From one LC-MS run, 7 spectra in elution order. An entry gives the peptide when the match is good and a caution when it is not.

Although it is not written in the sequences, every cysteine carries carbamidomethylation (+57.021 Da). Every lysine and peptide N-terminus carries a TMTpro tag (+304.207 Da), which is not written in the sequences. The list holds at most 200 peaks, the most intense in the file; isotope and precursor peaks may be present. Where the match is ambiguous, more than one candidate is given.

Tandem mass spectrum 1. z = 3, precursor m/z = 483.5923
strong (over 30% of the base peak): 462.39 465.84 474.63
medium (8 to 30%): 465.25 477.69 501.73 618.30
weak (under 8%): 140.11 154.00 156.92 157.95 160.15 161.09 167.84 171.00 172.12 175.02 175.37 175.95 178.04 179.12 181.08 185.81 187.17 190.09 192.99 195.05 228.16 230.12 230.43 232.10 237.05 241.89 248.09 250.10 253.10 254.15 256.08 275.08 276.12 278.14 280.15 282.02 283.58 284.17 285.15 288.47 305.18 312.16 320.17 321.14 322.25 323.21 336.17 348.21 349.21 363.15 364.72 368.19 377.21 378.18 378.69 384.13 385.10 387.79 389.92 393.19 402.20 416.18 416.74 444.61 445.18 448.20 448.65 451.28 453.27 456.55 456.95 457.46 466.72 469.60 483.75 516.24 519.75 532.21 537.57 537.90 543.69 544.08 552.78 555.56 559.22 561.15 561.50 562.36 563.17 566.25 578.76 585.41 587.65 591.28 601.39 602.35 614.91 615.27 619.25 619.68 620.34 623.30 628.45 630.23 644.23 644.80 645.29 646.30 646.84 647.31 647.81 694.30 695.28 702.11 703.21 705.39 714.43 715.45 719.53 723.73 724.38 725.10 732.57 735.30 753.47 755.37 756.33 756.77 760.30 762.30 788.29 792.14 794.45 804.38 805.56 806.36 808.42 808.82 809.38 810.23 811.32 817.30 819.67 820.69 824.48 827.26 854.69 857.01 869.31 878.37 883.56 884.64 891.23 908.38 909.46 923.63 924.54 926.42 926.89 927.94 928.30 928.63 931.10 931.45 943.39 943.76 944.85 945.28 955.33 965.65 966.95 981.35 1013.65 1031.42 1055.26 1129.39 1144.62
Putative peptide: NM(ox)GAHGVVSTR
Estimated probability: 75%
Fragment ions:
y_7++: 378.18
b_5++: 416.18
b_6++: 444.61
y_4: 462.39
prec-H2O+++: 477.69
y_6: 618.30
y_6 isotope: 619.25
b_4: 694.30
b_4 isotope: 695.28
y_7: 755.37
y_7 isotope: 756.33

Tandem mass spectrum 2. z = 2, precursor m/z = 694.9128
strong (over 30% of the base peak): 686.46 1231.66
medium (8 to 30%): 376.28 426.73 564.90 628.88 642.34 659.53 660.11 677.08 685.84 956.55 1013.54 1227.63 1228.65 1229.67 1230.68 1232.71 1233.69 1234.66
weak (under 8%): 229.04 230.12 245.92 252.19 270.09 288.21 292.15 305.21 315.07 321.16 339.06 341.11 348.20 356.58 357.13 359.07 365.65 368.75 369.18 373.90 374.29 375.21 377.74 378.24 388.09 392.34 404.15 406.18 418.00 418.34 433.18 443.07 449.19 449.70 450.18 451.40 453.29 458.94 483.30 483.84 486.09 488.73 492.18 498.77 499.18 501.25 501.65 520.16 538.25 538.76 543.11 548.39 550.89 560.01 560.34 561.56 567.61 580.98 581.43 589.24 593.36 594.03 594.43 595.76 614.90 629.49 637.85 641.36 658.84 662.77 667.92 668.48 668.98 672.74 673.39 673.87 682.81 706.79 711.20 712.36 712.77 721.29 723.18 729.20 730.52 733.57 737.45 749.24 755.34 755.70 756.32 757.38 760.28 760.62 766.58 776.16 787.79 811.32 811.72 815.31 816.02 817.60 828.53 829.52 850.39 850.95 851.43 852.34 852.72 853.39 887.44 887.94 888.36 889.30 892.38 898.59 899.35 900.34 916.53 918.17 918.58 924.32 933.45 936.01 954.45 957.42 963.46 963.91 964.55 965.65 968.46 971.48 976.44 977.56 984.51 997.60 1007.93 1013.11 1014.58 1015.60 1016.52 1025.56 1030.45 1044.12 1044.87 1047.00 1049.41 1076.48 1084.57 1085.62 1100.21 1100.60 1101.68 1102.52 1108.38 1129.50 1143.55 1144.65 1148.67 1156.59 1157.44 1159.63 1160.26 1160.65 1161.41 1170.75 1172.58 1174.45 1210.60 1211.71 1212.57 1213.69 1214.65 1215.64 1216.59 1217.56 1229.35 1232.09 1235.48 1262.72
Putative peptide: AGPVTVSVQAR
Estimated probability: 95%
Fragment ions:
a_1: 348.20
b_1: 376.28
b_2: 433.18
y_5: 560.34
b_4: 629.49
y_6-H2O: 641.36
y_6-NH3: 642.34
y_6: 659.53
prec-H2O++: 685.84
b_5: 730.52
b_6: 829.52
b_7: 916.53
y_9: 956.55
y_9 isotope: 957.42
b_8-H2O: 997.60
y_10: 1013.54
y_10 isotope: 1014.58
b_8: 1015.60
b_8 isotope: 1016.52
b_10: 1214.65
b_10 isotope: 1215.64

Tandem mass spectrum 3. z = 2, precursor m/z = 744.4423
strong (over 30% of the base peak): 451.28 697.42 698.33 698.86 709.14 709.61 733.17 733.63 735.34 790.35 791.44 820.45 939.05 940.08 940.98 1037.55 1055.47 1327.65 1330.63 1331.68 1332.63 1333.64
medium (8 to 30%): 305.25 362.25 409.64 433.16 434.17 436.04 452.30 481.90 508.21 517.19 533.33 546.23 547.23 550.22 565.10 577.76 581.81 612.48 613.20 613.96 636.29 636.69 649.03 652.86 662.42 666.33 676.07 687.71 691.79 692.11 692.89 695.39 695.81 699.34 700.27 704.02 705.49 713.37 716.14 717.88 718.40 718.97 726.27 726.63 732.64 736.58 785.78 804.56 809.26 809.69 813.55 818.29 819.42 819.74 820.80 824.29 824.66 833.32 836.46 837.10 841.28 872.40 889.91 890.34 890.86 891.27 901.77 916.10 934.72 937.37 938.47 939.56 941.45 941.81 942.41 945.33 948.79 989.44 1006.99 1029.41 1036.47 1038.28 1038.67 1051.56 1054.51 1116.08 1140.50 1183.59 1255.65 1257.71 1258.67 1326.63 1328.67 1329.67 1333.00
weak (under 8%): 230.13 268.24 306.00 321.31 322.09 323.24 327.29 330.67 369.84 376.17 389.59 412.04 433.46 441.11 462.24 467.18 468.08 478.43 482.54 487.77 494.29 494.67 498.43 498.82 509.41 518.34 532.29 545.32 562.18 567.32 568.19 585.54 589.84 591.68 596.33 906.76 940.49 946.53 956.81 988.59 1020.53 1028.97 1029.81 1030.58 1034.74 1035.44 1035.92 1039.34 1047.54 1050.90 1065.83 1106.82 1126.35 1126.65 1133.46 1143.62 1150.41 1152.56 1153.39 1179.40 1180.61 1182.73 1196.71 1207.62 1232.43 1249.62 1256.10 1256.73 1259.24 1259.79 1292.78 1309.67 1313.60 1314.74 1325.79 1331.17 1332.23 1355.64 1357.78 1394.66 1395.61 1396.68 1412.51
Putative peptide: unassigned

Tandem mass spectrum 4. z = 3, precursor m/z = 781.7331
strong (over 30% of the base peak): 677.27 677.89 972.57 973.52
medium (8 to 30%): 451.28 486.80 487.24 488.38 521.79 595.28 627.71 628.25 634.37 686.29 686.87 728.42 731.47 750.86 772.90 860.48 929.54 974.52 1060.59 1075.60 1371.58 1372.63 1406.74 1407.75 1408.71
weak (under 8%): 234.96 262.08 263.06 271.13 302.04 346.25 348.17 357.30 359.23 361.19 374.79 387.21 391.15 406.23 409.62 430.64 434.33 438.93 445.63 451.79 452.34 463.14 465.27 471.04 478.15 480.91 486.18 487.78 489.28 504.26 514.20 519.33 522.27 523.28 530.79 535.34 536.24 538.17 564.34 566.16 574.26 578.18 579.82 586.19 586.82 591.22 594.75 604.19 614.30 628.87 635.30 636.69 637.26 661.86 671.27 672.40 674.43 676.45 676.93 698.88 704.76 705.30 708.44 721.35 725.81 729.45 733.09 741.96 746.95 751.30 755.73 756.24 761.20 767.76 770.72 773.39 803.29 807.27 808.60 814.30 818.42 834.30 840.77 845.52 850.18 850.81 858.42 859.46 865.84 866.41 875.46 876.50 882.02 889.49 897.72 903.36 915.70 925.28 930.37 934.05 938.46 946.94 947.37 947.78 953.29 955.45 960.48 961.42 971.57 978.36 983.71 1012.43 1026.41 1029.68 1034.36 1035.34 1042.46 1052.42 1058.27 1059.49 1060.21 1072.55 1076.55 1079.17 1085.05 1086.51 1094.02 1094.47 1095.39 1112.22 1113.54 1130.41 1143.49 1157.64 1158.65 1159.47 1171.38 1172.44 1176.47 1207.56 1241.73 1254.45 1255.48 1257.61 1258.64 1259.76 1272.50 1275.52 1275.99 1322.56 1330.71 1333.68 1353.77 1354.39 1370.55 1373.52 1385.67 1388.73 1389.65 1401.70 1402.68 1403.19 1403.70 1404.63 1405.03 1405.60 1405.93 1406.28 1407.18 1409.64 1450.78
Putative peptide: none found

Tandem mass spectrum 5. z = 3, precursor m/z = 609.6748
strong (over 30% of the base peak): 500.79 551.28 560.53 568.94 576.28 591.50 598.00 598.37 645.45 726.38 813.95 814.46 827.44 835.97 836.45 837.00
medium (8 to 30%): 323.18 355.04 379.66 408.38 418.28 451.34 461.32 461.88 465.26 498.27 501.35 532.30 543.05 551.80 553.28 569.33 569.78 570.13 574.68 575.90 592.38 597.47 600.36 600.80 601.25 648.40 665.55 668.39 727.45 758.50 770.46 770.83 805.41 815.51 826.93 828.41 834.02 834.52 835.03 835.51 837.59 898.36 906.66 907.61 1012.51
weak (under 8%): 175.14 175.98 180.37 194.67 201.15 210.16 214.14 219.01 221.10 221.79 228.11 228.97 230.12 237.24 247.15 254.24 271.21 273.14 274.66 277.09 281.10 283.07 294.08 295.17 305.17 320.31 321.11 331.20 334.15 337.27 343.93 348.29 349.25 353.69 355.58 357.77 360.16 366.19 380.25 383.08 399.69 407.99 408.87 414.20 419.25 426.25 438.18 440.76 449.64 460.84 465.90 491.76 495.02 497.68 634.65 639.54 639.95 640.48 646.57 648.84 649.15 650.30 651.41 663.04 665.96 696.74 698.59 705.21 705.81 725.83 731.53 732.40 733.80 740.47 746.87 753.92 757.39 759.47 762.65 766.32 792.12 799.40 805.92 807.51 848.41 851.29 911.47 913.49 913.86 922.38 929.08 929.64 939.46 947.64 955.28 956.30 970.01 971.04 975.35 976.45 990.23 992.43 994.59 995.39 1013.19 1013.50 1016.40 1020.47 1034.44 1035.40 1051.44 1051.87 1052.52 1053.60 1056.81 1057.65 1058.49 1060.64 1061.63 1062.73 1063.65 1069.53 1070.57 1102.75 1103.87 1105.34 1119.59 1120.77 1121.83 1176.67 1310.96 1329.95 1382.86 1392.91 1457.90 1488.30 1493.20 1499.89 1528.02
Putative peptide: unassigned

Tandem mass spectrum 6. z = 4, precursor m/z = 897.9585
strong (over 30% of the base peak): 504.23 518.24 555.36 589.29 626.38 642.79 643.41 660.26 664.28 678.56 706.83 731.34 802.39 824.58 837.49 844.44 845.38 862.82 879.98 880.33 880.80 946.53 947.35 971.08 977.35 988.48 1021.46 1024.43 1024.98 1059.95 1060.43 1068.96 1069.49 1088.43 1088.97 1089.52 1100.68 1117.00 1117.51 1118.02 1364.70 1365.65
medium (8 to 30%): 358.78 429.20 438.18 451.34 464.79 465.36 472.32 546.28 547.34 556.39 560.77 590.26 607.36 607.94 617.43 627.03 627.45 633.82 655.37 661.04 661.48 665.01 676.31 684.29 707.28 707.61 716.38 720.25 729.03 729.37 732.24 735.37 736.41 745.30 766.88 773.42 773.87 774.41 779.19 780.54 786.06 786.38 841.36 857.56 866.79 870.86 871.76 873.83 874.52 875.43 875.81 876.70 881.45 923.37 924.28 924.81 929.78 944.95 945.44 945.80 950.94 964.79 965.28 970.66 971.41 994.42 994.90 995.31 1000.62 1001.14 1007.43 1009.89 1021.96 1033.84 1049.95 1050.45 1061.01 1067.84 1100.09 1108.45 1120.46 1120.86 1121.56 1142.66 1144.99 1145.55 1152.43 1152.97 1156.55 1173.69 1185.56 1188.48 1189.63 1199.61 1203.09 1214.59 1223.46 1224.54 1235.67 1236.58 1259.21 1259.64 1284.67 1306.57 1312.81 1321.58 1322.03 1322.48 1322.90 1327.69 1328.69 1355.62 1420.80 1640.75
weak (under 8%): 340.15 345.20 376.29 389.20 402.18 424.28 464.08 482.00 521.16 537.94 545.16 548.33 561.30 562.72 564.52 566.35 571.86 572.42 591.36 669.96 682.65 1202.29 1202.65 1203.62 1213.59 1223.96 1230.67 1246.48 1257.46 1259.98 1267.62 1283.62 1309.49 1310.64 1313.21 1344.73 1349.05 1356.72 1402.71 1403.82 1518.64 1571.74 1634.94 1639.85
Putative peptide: unidentified

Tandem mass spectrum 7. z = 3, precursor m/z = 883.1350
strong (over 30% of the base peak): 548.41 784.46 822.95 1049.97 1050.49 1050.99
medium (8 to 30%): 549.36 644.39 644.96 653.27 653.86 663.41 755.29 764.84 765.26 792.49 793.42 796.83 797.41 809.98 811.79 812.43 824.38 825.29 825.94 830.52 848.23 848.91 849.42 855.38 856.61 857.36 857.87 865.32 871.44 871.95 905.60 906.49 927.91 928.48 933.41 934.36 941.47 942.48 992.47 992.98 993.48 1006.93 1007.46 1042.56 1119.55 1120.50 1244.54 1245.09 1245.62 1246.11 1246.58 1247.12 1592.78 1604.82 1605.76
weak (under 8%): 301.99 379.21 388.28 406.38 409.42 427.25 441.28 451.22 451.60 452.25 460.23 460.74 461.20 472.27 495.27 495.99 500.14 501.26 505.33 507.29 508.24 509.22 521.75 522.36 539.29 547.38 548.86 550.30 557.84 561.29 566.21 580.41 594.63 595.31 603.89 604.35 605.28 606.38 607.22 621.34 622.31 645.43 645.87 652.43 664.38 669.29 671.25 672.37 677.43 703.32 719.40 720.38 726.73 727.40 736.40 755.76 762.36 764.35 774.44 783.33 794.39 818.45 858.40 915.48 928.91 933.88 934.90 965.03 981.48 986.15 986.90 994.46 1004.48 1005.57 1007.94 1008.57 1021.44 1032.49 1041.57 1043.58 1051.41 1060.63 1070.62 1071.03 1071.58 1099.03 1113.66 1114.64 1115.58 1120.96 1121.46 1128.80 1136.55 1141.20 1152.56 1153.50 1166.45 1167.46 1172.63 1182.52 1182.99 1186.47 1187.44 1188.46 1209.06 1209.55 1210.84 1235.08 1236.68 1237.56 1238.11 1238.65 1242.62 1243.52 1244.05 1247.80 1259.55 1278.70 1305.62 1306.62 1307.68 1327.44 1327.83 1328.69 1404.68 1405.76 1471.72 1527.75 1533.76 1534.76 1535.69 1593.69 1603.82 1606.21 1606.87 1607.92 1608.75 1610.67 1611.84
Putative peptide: no peptide assigned

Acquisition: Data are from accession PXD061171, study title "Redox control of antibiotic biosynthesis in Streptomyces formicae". Sample organism: Streptomyces formicae. The sample: material: whole-cell biomass; medium: SFM agar; time: 5 days growth. The peptides come from proteins digested with trypsin. For these measurements the instrument was Orbitrap Eclipse and fragmentation was done by CID. The fragment scans are low resolution (about ±0.5 m/z).